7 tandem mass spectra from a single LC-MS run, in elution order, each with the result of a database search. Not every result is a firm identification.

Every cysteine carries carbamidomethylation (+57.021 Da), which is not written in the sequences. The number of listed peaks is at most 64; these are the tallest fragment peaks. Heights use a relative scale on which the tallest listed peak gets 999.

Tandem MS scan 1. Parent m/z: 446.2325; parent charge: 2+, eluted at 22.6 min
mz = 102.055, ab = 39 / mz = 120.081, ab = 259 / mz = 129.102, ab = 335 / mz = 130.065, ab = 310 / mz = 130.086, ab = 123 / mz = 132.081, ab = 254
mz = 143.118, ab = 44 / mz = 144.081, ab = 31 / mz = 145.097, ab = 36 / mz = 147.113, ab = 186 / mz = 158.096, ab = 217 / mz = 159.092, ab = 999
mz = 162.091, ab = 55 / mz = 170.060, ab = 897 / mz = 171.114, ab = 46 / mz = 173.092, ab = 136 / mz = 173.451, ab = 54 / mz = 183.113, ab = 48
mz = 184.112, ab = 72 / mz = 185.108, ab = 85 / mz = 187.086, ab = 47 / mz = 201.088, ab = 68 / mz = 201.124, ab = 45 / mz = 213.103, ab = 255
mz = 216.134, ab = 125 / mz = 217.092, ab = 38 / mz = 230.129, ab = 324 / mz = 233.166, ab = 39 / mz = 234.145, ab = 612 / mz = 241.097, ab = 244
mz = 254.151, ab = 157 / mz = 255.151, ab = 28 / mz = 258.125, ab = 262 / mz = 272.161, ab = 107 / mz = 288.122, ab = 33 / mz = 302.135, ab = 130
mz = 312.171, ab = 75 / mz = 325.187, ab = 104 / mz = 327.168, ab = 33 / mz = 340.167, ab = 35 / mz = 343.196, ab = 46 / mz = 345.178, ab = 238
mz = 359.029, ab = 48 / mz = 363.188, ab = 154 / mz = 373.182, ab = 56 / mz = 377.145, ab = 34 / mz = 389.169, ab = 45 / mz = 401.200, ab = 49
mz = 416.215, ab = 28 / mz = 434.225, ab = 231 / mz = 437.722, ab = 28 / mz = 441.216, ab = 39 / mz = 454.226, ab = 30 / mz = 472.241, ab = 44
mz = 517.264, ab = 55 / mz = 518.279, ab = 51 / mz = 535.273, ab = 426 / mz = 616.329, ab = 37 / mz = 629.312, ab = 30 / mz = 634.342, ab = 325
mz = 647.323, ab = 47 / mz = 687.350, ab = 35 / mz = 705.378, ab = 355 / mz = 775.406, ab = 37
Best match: WAVTAESK
Estimated probability: 99%
PTMs: none
Monoisotopic mass: 890.4498 Da
Mass error: +0.7 ppm
Source protein: Major outer membrane protein (HMPREF0397_1003, D5RCR8)
Order taken from the database: none
Peak annotations: 102.06 [imm(E)], 129.10 [y1-H2O], 130.09 [y1-NH3], 143.12 [int AV-CO], 145.10 [int TA-CO], 147.11 [y1], 159.09 [imm(W)], 171.11 [int AV], 173.09 [int TA], 183.11 [int VT-H2O], 201.09 [int AE], 201.12 [int VT], 216.13 [y2-H2O], 230.13 [a2], 234.15 [y2], 254.15 [int AVT-H2O], 258.13 [b2], 272.16 [int AVT], 288.12 [int AES], 302.14 [int TAE], 343.20 [int AVTA], 345.18 [y3-H2O], 363.19 [y3], 389.17 [int TAES], 416.22 [y4-H2O], 434.23 [y4], 437.72 [precursor-NH3^2], 517.26 [y5-H2O], 535.27 [y5], 616.33 [y6-H2O], 634.34 [y6], 705.38 [y7]

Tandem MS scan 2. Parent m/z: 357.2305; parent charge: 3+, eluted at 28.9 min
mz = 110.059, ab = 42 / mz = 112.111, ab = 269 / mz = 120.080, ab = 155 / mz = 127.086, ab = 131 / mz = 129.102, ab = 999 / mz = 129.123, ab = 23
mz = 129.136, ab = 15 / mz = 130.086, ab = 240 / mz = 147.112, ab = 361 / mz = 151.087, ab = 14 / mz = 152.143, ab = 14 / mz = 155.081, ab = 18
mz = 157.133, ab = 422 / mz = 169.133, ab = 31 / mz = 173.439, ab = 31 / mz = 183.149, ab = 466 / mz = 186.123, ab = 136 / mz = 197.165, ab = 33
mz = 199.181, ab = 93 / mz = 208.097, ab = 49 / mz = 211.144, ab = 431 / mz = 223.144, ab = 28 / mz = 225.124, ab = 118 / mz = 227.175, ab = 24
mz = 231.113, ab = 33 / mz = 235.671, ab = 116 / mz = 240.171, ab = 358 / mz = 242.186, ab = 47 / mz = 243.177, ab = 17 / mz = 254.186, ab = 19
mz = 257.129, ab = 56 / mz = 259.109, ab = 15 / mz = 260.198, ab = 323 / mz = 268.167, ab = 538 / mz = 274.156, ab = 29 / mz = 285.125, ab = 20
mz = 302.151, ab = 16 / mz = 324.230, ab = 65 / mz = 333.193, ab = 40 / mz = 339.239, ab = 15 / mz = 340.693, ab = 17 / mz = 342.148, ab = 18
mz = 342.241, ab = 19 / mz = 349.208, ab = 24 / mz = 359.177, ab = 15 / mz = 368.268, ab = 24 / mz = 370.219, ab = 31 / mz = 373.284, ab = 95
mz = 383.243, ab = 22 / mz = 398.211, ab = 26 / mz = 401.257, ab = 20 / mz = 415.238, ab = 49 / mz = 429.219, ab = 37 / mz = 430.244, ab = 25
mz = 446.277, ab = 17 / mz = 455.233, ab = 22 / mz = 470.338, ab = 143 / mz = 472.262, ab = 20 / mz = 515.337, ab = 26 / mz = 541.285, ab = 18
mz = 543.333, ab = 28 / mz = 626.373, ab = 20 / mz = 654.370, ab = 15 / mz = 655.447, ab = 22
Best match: (+26)-IQFGKPIIK
Estimated probability: 90%
PTMs: an acetaldehyde adduct on the N-terminus
Monoisotopic mass: 1068.6696 Da
Mass error: +0.1 ppm
Source protein: Acyl-CoA dehydrogenase, C-terminal domain protein (acdA, D5REL3)
Order taken from the database: I1-Q2
Peak annotations: 112.11 [a1], 120.08 [imm(F)], 129.10 [y1-H2O], 130.09 [y1-NH3], 147.11 [y1], 183.15 [int PI-CO], 186.12 [int GK], 199.18 [int II-CO], 211.14 [int PI], 227.18 [int II], 235.67 [y4^2], 240.17 [a2], 242.19 [y2-H2O], 260.20 [y2], 268.17 [b2], 324.23 [int PII], 333.19 [int FGK], 339.24 [int KPI], 340.69 [b6-NH3^2], 349.21 [b6^2], 373.28 [y3], 398.21 [b3-NH3], 415.24 [b3], 430.24 [int FGKP], 455.23 [b4-NH3], 470.34 [y4], 472.26 [b4], 655.45 [y6]

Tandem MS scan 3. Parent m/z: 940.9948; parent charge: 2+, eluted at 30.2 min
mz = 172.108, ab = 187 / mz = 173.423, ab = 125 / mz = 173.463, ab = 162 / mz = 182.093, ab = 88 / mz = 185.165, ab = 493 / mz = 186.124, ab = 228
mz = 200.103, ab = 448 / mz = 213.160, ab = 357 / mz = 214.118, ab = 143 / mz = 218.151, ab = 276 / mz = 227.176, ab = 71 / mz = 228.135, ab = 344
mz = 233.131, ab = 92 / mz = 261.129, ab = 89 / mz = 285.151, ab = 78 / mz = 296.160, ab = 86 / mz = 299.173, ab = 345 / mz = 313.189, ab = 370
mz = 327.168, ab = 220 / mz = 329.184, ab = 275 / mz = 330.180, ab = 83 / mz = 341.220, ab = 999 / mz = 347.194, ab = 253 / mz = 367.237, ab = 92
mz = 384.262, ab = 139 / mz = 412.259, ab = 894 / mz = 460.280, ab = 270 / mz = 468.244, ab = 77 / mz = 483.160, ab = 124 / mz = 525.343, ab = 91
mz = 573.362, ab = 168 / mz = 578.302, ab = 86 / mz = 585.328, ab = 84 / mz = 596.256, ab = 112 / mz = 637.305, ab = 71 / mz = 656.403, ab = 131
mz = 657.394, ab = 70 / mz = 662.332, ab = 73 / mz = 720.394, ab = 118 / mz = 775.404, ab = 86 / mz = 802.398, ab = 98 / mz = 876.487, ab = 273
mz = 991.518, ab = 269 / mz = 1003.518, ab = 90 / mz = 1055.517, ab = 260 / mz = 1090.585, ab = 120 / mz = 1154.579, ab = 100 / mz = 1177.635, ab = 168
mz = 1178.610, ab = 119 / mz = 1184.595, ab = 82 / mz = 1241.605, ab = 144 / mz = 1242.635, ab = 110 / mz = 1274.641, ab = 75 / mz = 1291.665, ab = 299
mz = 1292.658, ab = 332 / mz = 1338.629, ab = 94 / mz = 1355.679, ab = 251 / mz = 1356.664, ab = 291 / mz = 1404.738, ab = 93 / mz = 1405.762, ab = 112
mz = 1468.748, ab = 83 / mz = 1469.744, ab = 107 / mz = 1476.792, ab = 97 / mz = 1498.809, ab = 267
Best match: IVQAINSVDGYM(ox)IIEAK picked at isotope +1
Estimated probability: 98%
PTMs: oxidation on M12
Monoisotopic mass: 1878.9761 Da
Source protein: Pyridine nucleotide-disulfide oxidoreductase (HMPREF0397_0780, D5RC45)
Order taken from the database: I1-V2, D9-Y11, A16-K17
Peak annotations: 185.17 [a2], 213.16 [b2], 218.15 [y2], 299.17 [int VQA], 313.19 [int QAI], 329.18 [y3-H2O], 341.22 [b3], 347.19 [y3], 384.26 [a4], 412.26 [b4], 460.28 [y4], 483.16 [int DGYM(ox)], 525.34 [b5], 573.36 [y5], 656.40 [y6-CH4SO], 720.39 [y6], 876.49 [y8-CH4SO], 991.52 [y9-CH4SO], 1055.52 [y9], 1090.59 [y10-CH4SO], 1154.58 [y10], 1241.61 [y11], 1291.67 [y12-CH4SO], 1292.66 [y12-CH4SO iso1], 1338.63 [y12-NH3], 1404.74 [y13-CH4SO], 1468.75 [y13], 1469.74 [y13 iso1]

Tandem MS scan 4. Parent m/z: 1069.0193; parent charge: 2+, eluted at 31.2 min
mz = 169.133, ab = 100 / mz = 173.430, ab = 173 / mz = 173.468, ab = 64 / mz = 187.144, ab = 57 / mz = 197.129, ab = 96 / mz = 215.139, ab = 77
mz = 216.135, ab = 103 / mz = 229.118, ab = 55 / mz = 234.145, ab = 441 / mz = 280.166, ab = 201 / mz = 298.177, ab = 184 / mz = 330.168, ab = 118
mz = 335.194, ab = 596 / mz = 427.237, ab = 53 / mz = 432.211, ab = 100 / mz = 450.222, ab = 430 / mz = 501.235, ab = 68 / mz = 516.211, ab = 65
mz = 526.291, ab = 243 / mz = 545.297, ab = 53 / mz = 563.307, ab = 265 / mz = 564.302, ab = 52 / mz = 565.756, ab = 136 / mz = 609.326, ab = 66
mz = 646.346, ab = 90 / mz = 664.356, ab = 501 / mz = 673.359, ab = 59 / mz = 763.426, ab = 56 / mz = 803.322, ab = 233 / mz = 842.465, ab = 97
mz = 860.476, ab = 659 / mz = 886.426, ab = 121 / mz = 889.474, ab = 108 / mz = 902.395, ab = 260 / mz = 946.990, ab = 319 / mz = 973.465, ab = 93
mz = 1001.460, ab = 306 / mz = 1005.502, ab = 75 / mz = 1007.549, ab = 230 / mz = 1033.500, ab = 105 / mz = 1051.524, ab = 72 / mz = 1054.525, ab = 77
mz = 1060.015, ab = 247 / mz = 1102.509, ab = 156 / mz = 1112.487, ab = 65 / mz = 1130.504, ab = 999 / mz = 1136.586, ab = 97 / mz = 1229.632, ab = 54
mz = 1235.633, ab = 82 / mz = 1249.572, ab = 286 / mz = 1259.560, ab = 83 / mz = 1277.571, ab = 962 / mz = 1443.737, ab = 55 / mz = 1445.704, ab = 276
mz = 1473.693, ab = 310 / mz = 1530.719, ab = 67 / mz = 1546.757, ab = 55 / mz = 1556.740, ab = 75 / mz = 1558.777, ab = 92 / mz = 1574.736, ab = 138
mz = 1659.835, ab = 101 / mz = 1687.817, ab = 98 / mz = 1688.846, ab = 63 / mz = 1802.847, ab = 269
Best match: (ac)-SDDRTGEVVEFPVTLDTSK
Estimated probability: 45%
Peak annotations: 169.13 [int PV-CO], 187.14 [int TL-CO], 197.13 [int PV], 215.14 [int TL], 216.14 [y2-H2O], 229.12 [int EV], 234.15 [y2], 280.17 [int PVT-H2O], 298.18 [int PVT], 330.17 [int TLD], 335.19 [y3], 432.21 [y4-H2O], 450.22 [y4], 501.24 [b9^2], 516.21 [b4], 526.29 [int PVTLD], 545.30 [y5-H2O], 563.31 [y5], 565.76 [b10^2], 609.33 [y11-H2O^2], 646.35 [y6-H2O], 664.36 [y6], 763.43 [y7], 803.32 [b7], 842.47 [y8-H2O], 860.48 [y8], 889.47 [y16^2], 902.40 [b8], 946.99 [y17^2], 973.47 [a9], 1001.46 [b9], 1007.55 [y9], 1060.02 [precursor-H2O^2], 1102.51 [a10], 1112.49 [b10-H2O], 1130.50 [b10], 1136.59 [y10], 1249.57 [a11], 1259.56 [b11-H2O], 1277.57 [b11], 1445.70 [a13], 1473.69 [b13], 1556.74 [b14-H2O], 1574.74 [b14], 1659.84 [a15], 1687.82 [b15], 1802.85 [b16]

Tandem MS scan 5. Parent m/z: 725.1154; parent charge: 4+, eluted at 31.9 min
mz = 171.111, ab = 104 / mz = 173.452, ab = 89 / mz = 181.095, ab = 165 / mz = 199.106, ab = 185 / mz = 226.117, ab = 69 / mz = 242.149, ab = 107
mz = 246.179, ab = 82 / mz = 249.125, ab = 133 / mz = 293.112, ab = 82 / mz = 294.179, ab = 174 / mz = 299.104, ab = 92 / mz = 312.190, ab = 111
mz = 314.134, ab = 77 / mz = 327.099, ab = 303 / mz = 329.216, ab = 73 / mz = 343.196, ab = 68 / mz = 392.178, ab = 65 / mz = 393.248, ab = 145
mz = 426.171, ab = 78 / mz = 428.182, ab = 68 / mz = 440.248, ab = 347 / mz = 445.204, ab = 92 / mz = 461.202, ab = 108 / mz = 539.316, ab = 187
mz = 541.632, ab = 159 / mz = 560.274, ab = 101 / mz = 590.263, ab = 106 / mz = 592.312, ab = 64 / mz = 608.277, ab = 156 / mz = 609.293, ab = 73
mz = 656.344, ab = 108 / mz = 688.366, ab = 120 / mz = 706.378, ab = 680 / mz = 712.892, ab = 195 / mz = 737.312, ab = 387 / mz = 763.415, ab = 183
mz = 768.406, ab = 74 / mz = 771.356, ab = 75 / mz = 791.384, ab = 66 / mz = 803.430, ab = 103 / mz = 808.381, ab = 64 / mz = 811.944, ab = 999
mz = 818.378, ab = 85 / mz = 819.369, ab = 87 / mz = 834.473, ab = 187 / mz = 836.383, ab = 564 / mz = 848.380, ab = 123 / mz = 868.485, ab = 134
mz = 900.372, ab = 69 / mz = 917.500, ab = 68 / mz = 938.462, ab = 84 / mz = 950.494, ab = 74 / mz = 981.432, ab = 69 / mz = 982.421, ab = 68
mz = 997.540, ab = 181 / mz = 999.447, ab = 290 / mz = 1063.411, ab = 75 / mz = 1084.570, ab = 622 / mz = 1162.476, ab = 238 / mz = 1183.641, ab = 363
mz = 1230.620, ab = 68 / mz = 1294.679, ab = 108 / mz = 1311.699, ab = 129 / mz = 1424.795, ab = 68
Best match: DSNKYEVYM(diox)LPTLQVSYKPTDFVK
Estimated probability: 90%
PTMs: dioxidation on M9
Monoisotopic mass: 2896.4205 Da
Mass error: +4.1 ppm
Source protein: Major outer membrane protein (HMPREF0397_1003, D5RCR8)
Order taken from the database: D1-K4, P19-D21, V23-K24
Peak annotations: 242.15 [int LQ], 246.18 [y2], 293.11 [int YE], 294.18 [int LPT-H2O], 299.10 [b3-H2O], 312.19 [int LPT], 314.13 [int PTD], 327.10 [int YM(diox)], 343.20 [int TLQ], 393.25 [y3], 426.17 [int VYM(diox)], 428.18 [b4-NH3], 440.25 [int PTLQ], 445.20 [b4], 461.20 [int PTDF], 539.32 [int PTLQV], 541.63 [y14^3], 560.27 [int PTDFV], 590.26 [b5-H2O], 592.31 [y10^2], 608.28 [b5], 656.34 [y11^2], 688.37 [y6-H2O], 706.38 [y6], 712.89 [y12^2], 737.31 [b6], 763.42 [y13^2], 803.43 [y14-NH3^2], 808.38 [a7], 811.94 [y14^2], 818.38 [b7-H2O], 834.47 [y7], 836.38 [b7], 868.49 [y15^2], 981.43 [b8-H2O], 982.42 [b8-NH3], 997.54 [y8], 999.45 [b8], 1084.57 [y9], 1162.48 [b9], 1183.64 [y10], 1294.68 [y11-NH3], 1311.70 [y11], 1424.80 [y12]

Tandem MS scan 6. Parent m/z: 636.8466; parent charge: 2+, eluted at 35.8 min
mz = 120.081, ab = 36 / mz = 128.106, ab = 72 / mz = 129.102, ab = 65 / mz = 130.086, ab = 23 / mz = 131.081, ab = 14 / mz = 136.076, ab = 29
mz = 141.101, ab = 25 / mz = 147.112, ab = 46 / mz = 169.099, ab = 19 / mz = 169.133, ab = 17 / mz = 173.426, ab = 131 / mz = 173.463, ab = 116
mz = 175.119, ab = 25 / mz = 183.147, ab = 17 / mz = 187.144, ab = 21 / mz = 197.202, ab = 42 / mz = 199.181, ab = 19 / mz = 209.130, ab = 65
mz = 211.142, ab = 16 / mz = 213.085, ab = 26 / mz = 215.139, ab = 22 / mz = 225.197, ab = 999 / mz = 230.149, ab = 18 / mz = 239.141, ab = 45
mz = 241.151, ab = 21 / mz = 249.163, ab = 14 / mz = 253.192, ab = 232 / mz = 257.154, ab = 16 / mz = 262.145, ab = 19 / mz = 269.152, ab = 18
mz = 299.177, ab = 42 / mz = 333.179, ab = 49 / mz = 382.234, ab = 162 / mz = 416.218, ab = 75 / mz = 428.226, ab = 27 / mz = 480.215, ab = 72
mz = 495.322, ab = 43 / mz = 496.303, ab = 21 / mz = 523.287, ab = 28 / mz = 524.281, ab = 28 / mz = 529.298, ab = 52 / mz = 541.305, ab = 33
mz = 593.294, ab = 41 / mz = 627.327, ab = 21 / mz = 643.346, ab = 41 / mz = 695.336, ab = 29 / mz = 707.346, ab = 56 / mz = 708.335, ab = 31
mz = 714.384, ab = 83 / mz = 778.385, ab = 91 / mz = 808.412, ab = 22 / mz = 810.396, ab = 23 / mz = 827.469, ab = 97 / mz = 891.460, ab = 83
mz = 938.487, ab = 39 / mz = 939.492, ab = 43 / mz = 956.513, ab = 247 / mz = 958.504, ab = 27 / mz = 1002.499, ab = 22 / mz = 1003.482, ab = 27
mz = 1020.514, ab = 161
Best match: (+26)-LIELANLM(ox)ADK
Estimated probability: 80%
Peak annotations: 129.10 [y1-H2O], 130.09 [y1-NH3], 147.11 [y1], 225.20 [a2], 253.19 [b2], 333.18 [y3], 382.23 [b3], 416.22 [y4-CH4SO], 480.22 [y4], 495.32 [b4], 529.30 [y5-CH4SO], 593.29 [y5], 643.35 [y6-CH4SO], 707.35 [y6], 714.38 [y7-CH4SO], 778.39 [y7], 827.47 [y8-CH4SO], 891.46 [y8], 956.51 [y9-CH4SO], 1002.50 [y9-H2O], 1003.48 [y9-NH3], 1020.51 [y9]

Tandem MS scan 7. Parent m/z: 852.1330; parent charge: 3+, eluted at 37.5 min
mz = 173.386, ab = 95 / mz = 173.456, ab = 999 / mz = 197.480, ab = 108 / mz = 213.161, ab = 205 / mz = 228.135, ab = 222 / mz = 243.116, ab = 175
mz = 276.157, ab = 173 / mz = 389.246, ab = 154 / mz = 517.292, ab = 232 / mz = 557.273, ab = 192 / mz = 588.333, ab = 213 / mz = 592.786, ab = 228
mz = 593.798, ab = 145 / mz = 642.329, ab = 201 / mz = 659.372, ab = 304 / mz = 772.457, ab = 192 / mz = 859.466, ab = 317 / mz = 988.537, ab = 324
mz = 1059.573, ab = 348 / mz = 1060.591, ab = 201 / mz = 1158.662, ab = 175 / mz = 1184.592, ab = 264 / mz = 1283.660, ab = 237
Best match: VQEIKDLN(deam)GDAVLVAESIAAQIEK
Estimated probability: 85%
PTMs: deamidation on N8
Monoisotopic mass: 2553.3538 Da
Mass error: +9.2 ppm
Source protein: Small ribosomal subunit protein uS3 (rpsC, Q8RIG1)
Order taken from the database: V1-Q2, E3-D10, L13-V14, E16-S17, E23-K24
Peak annotations: 213.16 [int VL], 228.14 [b2], 276.16 [y2], 389.25 [y3], 517.29 [y4], 557.27 [b10^2], 588.33 [y5], 592.79 [b11^2], 642.33 [b12^2], 659.37 [y6], 772.46 [y7], 988.54 [y9], 1059.57 [y10], 1184.59 [b11], 1283.66 [b12]

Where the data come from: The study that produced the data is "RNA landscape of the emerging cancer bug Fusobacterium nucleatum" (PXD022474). The sample was prepared from Fusobacterium nucleatum subsp. nucleatum ATCC 23726. Sample conditions: strain: ATCC 23726. The peptides result from digestion with trypsin. The peptide ions were fragmented by HCD; the mass spectrometer was Orbitrap Fusion.